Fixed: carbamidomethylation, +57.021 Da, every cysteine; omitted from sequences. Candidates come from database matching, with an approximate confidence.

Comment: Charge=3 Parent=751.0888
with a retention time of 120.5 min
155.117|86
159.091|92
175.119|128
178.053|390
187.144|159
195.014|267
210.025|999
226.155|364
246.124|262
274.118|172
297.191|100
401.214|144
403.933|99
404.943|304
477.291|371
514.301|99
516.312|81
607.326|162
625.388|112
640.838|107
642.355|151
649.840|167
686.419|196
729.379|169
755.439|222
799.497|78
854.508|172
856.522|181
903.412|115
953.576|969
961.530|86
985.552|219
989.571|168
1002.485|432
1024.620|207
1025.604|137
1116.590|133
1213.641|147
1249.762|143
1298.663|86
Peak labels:
175.119: y1 +R
516.312: y4 +VLE
686.419: y6 +GL
799.497: y7 +L
856.522: y8 +G
953.576: y9 +P
477.291: y9^2
1024.620: y10 +A
1249.762: y12 +PK
625.388: y12^2
989.571: y19^2
274.118: b2 +SW
903.412: b8
1002.485: b9 +V
1298.663: b12 +PKA
649.840: b12^2
640.838: b12-H2O^2
246.124: a2
226.155: int(PK)
297.191: int(PKA)
159.091: immonium W
Ranking:
1. SWGTEKVDVPKAPGLGLVLER, 0.99
Chemical formula: C102H167N27O30
Theoretical neutral mass: 2250.2372 Da
Precursor mass error: +3.3 ppm
Source protein: Pseudouridylate synthase 1 homolog (PUS1, Q9Y606)
Order not fixed by the main ion series: S1-W2, G3-D8, P10-K11, G16-L17, V18-E20

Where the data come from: Organisms in this study: Homo sapiens and Mus musculus. The protease used was trypsin. Mass spectrometer used: Q Exactive.